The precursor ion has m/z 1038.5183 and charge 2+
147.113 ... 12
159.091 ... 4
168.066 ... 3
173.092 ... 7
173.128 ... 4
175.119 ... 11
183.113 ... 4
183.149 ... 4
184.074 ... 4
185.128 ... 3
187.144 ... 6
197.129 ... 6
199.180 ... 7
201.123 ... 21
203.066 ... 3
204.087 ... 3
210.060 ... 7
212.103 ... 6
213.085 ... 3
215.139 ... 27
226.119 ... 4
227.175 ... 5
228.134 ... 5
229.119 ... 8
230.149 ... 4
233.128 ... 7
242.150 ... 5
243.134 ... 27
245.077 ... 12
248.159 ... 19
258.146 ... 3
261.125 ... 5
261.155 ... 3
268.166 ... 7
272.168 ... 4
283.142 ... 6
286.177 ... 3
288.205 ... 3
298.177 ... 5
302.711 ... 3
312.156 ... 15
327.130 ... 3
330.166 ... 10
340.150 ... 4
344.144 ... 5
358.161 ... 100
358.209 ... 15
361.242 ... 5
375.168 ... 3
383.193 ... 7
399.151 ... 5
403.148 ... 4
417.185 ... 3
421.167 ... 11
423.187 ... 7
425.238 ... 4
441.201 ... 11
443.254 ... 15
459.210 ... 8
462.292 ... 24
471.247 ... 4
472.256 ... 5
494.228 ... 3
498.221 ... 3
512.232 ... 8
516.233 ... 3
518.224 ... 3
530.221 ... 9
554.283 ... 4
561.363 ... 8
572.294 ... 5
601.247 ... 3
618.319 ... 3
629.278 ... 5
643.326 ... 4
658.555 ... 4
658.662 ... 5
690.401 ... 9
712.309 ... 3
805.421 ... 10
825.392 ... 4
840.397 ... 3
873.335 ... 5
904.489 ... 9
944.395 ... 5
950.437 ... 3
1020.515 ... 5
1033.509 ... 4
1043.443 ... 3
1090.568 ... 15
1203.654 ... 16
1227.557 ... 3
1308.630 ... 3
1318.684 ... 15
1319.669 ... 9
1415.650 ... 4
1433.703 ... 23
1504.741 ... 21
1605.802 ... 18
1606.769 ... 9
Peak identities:
y1+ +K 147.11
y2+ +T 248.16
y3+ +I 361.24
y4+ +T 462.29
y5+ +V 561.36
y6+ +E 690.40
y7+ +D 805.42
y8+ +V 904.49
y10+ +GE 1090.57
y11+ +L 1203.65
y12+ +D 1318.68
y13+ +N[Deamidated] 1433.70
y14+ +A 1504.74
y15+ +T 1605.80
b2+ +IE 243.13
b3+ +D 358.16
b4+ +I 471.25
b5+ +T 572.29
b6+ +A 643.33
y2-H2O+ 230.15
b3-H2O+ 340.15
b5-H2O+ 554.28
a2+ 215.14
a3+ 330.17
a4+ 443.25
int(TA) 173.09
int(VT-CO) 173.13
int(VT-H2O) 183.11
int(VT) 201.12
int(DI) 229.12
int(ED) 245.08
int(ITA-H2O) 268.17
int(ITA) 286.18
int(N[Deamidated]DL) 344.14
int(TAN[Deamidated]D) 403.15
int(EDIT) 459.21
Sequences that fit: {"IEDITAN[Deamidated]DLGEVDEVTITK": "98%"}
Calculated mass: 2075.0158 Da
Share of listed intensity explained: 60%
Bonds covered: 16 of 18
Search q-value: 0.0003
Neutral mass: 2075.022 Da

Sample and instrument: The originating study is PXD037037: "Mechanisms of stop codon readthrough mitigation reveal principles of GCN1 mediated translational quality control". Organisms in this study: Caenorhabditis elegans and Homo sapiens. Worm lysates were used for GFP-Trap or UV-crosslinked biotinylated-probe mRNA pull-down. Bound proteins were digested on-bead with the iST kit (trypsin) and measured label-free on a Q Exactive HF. The peptides come from proteins digested with trypsin. Note that the data were acquired on Q Exactive HF with HCD fragmentation.